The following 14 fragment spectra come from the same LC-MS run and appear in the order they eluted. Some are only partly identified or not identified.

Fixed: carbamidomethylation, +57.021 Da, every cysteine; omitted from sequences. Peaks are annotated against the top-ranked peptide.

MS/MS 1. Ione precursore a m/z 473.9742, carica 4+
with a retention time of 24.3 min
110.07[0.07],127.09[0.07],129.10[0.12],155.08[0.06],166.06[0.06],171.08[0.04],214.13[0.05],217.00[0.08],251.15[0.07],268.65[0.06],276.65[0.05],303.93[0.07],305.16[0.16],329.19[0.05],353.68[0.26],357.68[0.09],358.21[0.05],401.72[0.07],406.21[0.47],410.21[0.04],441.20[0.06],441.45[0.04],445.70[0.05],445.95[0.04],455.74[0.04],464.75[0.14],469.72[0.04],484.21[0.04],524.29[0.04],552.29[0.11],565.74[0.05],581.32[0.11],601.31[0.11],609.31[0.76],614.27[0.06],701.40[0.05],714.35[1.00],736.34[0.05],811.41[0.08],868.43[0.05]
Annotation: 110.07 imm H, 251.15 b2, 445.70 y15++++, 445.95 y15++++ isotope, 484.21 y8++, 565.74 y9++, 614.27 y10++, 736.34 y6
Peptide: IHTGEKPYACSECGKR
Probability: 0.90

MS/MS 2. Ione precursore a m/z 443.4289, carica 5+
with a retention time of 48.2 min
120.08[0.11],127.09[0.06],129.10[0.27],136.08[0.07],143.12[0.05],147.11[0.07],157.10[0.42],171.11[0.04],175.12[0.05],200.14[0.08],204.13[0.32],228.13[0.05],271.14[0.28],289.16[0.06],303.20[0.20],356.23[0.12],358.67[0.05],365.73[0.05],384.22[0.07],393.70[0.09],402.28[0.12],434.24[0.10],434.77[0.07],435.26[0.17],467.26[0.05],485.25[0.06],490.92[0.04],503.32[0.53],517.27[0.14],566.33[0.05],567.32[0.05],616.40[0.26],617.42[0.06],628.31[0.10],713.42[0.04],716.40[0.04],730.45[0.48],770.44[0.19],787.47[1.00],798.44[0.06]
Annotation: 120.08 imm F, 136.08 imm Y, 175.12 y1, 289.16 y2, 490.92 b13+++, 517.27 y4, 628.31 y5-H2O
Peptide: KFPGIKHEYQANGPEDLNR
Probability: 0.60
Likely co-fragmented peptide: VGNLTVVGK (2+, m/z 443.77): 147.11 y1, 157.10 b2, 204.13 y2, 271.14 b3, 303.20 y3, 384.22 b4, 503.32 y5, 616.40 y6, 730.45 y7, 787.47 y8

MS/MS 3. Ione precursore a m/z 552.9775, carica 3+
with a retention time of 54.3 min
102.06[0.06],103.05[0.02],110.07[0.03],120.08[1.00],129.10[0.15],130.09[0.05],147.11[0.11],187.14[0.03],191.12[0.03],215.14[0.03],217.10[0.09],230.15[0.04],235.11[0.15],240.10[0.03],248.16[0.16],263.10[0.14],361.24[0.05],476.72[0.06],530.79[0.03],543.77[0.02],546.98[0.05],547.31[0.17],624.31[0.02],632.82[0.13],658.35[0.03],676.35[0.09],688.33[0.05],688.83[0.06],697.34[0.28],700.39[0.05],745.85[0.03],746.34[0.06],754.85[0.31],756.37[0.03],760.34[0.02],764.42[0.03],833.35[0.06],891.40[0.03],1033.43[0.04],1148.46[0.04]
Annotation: 102.06 imm E, 129.10 y1-H2O, 130.09 y1-NH3, 147.11 y1, 240.10 b2-NH3, 546.98 parent-H2O+++, 547.31 parent-NH3+++, 624.31 b6-NH3
Peptide: QQEAALELEELKKK
Probability: 0.60

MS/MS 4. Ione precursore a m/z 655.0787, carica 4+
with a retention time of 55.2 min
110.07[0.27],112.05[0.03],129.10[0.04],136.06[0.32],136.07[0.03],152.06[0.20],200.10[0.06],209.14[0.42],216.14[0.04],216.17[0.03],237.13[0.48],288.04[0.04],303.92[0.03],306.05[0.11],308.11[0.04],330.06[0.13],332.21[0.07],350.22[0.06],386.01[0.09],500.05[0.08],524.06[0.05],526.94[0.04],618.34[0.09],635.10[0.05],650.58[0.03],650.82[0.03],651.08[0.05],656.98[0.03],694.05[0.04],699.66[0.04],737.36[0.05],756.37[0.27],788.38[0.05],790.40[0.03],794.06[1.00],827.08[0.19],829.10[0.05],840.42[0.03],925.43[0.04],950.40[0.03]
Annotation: 110.07 imm H, 136.07 imm Y, 209.14 a2, 237.13 b2, 332.21 b3-H2O, 350.22 b3, 650.58 parent-H2O++++, 650.82 parent-NH3++++, 651.08 parent-NH3++++ isotope
Peptide: HVIGLQM(ox)GSNRGASQAGMTGYGRPR
Probability: 0.35
Alternatives: HVIGLQMGSNRGASQAGM(ox)TGYGRPR (confidence 0.20)

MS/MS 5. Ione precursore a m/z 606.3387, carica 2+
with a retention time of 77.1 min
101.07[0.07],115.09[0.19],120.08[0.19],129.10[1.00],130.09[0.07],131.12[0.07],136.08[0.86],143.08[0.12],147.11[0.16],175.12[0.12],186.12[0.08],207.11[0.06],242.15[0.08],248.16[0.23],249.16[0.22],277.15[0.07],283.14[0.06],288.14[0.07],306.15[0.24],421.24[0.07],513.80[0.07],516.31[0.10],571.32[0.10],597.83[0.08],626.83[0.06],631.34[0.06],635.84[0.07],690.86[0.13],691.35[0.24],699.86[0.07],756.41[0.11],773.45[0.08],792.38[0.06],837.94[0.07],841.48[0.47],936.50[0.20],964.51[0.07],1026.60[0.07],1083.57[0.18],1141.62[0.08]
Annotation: 120.08 imm F, 129.10 y1-H2O, 130.09 y1-NH3, 147.11 y1, 248.16 y2, 597.83 parent-NH3++, 936.50 y8, 964.51 b8, 1083.57 y9
Peptide: KFGFEIIETK
Probability: 0.90

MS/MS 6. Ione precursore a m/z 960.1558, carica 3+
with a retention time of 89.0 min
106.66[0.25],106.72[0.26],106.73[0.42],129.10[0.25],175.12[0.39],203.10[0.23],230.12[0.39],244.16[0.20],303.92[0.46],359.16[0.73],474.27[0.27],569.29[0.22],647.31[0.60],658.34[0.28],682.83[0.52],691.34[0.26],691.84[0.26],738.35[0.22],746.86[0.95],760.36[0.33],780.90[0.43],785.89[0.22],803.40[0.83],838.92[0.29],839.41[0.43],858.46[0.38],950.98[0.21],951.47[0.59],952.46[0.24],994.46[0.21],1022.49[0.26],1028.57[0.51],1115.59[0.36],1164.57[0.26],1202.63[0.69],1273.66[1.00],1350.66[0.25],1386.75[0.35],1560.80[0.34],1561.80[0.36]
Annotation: 129.10 y1-H2O, 244.16 y2, 647.31 b11++, 658.34 y6, 682.83 b12++, 738.35 b13-NH3++, 746.86 b13++, 803.40 b14++, 838.92 b15++, 858.46 y8, 994.46 b8, 1028.57 y10, 1164.57 b10, 1202.63 y12, 1273.66 y13, 1386.75 y14
Peptide: KNHEEEVQGLEAQIASSGLTVEVDAPK
Probability: 0.90
Likely co-fragmented peptide: KDDPLTNLNTAFDVAER (2+, m/z 959.98): 175.12 y1, 359.16 b3, 474.27 y4, 569.29 b5, 1022.49 y9, 1350.66 y12, 1560.80 y14

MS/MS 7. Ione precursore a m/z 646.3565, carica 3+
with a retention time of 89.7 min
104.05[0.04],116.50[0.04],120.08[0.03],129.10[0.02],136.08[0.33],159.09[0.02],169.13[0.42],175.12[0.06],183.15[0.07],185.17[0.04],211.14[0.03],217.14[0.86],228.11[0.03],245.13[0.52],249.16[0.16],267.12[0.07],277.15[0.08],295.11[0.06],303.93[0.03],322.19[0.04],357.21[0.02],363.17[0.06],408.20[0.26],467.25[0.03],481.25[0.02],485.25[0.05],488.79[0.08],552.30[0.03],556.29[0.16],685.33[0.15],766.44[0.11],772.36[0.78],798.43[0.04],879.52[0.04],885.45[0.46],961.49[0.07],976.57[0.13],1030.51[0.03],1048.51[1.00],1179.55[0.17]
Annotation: 120.08 imm F, 129.10 y1-H2O, 136.08 imm Y, 481.25 b4, 488.79 y8++, 552.30 y4, 766.44 y6, 798.43 b7, 879.52 y7, 961.49 b8, 976.57 y8
Peptide: KHSQFIGYPITLYLEK
Probability: 0.90
Likely co-fragmented peptide: IMYLSEAYFR (2+, m/z 646.82): 175.12 y1, 245.13 b2, 322.19 y2, 408.20 b3, 485.25 y3, 556.29 y4, 685.33 y5, 772.36 y6, 885.45 y7, 1048.51 y8, 1179.55 y9

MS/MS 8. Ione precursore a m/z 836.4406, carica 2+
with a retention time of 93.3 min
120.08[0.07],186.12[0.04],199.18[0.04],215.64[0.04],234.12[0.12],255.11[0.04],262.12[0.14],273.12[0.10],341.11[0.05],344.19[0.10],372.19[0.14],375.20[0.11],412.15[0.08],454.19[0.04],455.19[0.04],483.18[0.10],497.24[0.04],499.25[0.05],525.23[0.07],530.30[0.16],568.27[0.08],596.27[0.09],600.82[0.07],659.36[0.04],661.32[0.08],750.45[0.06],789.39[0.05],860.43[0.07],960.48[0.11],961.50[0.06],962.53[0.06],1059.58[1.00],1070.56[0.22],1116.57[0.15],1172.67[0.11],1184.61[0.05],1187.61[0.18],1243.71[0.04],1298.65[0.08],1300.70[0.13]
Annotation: 255.11 b3-H2O, 273.12 b3, 344.19 a4, 372.19 b4, 960.48 y8, 1116.57 y10, 1187.61 y11, 1300.70 y12
Peptide: GTNVIAGVWLEEAGQK
Probability: 0.90

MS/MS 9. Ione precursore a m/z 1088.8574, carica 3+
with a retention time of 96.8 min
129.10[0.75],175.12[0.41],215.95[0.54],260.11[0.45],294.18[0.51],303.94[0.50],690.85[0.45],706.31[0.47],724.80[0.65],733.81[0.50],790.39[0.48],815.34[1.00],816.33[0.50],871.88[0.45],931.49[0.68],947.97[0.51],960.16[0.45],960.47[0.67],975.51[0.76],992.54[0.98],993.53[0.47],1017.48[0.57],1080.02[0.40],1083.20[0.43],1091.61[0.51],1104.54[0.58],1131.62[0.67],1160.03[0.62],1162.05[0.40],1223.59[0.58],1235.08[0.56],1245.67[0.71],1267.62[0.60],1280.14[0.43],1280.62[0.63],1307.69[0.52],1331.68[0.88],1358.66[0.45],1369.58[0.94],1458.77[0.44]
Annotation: 175.12 y1, 690.85 y12++, 706.31 b7, 790.39 y7, 975.51 y9, 1104.54 y10, 1223.59 y21++, 1267.62 y11, 1280.14 y22++
Peptide: AAEDYGVIKTDMFQTVDLYEGKDMAAVQR
Probability: 0.90

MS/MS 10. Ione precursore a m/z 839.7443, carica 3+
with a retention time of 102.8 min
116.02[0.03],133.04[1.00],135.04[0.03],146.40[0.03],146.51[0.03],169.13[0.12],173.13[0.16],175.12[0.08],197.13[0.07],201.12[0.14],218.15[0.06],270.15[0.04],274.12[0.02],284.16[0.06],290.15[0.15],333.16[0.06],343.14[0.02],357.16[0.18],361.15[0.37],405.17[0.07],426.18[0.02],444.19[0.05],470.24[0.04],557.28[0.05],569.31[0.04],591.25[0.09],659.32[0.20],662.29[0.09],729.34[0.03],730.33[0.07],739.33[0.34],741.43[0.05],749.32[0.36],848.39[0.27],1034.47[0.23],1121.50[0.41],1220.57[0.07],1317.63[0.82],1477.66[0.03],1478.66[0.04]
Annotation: 175.12 y1, 197.13 b2-H2O, 659.32 y12++, 1317.63 y12
Peptide: TLGISPFHEFADVVFTANDSGHR
Probability: 0.60
Likely co-fragmented peptide: SLCPVSWVSAWDDR (2+, m/z 839.39): 201.12 b2, 290.15 y2, 361.15 b3, 405.17 y3, 557.28 b5, 591.25 y4, 662.29 y5, 749.32 y6, 848.39 y7, 1034.47 y8, 1121.50 y9, 1220.57 y10, 1477.66 y12

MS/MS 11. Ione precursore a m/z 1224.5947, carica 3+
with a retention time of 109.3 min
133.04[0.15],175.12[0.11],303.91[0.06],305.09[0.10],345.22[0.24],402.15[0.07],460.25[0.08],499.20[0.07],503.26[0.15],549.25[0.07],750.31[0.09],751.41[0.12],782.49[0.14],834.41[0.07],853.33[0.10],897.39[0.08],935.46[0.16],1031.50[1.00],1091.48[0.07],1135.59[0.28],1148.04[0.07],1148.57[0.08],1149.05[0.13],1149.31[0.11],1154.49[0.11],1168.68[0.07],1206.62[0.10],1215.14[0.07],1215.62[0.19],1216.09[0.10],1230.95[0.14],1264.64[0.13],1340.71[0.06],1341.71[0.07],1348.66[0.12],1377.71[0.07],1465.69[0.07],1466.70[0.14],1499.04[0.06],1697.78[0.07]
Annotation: 133.04 imm C(cam), 175.12 y1, 1091.48 b19++, 1135.59 y10, 1148.04 b20++, 1264.64 y11, 1377.71 y12
Peptide: HNADFCYKLPDSVTFEEGALIEPLSVGIYACR
Probability: 0.60

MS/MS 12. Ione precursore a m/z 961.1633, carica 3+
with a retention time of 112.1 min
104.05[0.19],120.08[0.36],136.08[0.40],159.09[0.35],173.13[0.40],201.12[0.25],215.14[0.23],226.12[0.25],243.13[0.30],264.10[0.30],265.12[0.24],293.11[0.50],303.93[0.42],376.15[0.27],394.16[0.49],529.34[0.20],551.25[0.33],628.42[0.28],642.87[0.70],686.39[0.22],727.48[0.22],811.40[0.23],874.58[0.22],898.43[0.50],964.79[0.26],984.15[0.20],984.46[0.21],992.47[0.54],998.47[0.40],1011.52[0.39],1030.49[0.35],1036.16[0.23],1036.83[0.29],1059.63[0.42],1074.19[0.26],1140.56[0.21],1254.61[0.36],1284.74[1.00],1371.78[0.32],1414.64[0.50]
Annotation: 104.05 imm M, 120.08 imm F, 159.09 imm W, 529.34 y5, 628.42 y6, 642.87 y12++, 686.39 y13++, 727.48 y7, 1059.63 y10, 1284.74 y12, 1371.78 y13
Peptide: MFDKQQANTIFWSPQGQFVVLAGLR
Probability: 0.90

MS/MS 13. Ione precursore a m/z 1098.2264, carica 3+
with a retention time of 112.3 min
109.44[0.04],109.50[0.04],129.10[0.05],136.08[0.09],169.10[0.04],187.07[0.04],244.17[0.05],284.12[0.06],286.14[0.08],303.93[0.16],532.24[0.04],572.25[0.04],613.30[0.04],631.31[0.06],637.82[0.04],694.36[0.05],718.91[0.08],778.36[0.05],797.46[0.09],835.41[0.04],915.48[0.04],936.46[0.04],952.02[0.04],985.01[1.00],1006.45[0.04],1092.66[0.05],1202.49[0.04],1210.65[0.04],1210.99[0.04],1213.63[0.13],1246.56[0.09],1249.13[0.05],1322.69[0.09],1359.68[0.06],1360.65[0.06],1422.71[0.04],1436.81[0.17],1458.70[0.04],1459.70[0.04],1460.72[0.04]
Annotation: 129.10 y1-H2O, 136.08 imm Y, 187.07 b2, 286.14 b3, 532.24 b5-H2O, 631.31 b6-H2O, 718.91 y13++, 778.36 b7-H2O, 1213.63 y22++, 1249.13 y23++, 1322.69 y24++, 1422.71 y26++, 1436.81 y13
Peptide: EGVYTVFAPTNEAFQAMPPEELNKLLANAK
Probability: 0.60

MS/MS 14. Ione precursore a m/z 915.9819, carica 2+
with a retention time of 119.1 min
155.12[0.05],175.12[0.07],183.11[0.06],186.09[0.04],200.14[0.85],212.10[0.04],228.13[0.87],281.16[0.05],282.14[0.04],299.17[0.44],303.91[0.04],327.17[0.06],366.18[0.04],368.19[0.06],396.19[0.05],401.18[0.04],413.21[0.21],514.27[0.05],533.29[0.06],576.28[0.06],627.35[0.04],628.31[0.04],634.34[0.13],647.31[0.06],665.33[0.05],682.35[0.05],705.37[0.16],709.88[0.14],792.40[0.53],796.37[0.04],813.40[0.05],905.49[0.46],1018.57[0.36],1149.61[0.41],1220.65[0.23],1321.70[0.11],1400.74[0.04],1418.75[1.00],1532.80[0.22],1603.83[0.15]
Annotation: 175.12 y1, 186.09 int. AN, 200.14 a2, 212.10 int. NP, 228.13 b2, 281.16 b3-H2O, 282.14 b3-NH3, 299.17 b3, 396.19 b4-NH3, 401.18 int. PTAM, 413.21 b4, 514.27 int. PTAML, 533.29 y4, 627.35 int. PTAMLL, 634.34 y5, 665.33 b7-NH3, 682.35 b7, 705.37 y6, 709.88 y13++, 792.40 y7, 796.37 b8-NH3, 813.40 b8, 905.49 y8, 1018.57 y9, 1149.61 y10, 1220.65 y11, 1321.70 y12, 1400.74 y13-H2O, 1418.75 y13, 1532.80 y14, 1603.83 y15
Peptide: NIANPTAMLLSATNMLR
Probability: 0.99

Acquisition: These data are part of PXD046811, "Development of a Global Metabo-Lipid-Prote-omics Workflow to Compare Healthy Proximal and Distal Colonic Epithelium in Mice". Taxon: Mus musculus. Recorded for this sample: genotype: wild type; health: healthy. The peptides come from proteins digested with trypsin. Mass spectrometer Q Exactive HF-X, fragmentation HCD.